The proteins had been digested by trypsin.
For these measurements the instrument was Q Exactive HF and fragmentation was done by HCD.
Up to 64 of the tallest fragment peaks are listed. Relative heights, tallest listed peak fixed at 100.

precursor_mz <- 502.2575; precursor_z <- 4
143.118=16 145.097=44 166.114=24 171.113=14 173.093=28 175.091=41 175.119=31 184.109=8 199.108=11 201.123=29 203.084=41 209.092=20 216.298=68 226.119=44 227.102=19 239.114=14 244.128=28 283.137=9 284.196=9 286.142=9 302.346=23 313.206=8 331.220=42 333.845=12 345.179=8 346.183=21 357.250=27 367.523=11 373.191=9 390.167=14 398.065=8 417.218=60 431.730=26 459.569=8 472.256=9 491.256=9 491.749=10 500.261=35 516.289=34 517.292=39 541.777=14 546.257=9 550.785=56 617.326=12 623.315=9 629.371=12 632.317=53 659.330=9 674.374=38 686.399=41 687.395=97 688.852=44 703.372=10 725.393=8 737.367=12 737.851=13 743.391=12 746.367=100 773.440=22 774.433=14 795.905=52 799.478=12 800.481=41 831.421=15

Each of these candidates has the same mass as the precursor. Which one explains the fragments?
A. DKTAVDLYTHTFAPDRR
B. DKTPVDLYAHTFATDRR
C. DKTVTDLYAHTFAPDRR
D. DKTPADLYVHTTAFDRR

DKTAVDLYTHTFAPDRR, labeled A.

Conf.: 0.99
Ions assigned: {"y12^2+": 746.367, "y9^2+": 550.785, "y10^2+": 632.317, "y13^2+": 795.905, "b2-18": 226.119, "y11^2+": 688.852, "y2": 331.220, "y8^2+": 500.261, "y1": 175.119, "b3^2+": 173.093, "b2": 244.128, "y7^2+": 431.730, "y2^2+": 166.114, "b2-17": 227.102, "int. AV-28": 143.118, "y14^2+": 831.421, "y9-18^2+": 541.777, "int. TH": 239.114, "int. AV": 171.113, "y12-17^2+": 737.851, "y12-18^2+": 737.367, "b7": 743.391, "y8^3+": 333.845, "y9^3+": 367.523, "y8-17^2+": 491.749, "b11^2+": 623.315, "y8-18^2+": 491.256, "int. AVD": 286.142, "b7-18": 725.393, "y11^3+": 459.569, "b3": 345.179}
Likely co-fragmented peptide: AMIGLVAGGGR/2 at m/z 501.28, with b2 203.084, y4 346.183, b4 373.191, y5 417.218, y6 516.289, y7 629.371, y8 686.399, y9 799.478